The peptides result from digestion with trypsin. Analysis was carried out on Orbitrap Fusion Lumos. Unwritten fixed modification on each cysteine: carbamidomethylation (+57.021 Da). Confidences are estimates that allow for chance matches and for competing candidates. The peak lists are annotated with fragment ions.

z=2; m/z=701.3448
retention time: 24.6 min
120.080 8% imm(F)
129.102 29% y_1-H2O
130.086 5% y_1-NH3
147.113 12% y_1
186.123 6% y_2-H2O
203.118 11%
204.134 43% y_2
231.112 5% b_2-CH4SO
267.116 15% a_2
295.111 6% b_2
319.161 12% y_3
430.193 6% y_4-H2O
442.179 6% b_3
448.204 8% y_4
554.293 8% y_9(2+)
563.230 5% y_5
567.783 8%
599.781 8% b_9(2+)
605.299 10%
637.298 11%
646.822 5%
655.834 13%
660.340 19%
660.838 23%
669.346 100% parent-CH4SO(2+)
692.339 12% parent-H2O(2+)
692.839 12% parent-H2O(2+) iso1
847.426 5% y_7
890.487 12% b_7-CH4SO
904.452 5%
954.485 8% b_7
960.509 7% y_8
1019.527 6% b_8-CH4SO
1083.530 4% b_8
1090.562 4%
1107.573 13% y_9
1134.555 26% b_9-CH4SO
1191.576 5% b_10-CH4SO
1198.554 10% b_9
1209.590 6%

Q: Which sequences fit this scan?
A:
1. M(ox)FFLRKDEDGK: 99%

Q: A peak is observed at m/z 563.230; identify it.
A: Peak m/z 563.230 -> y_5: the last 5 residues (DEDGK), charge 1+.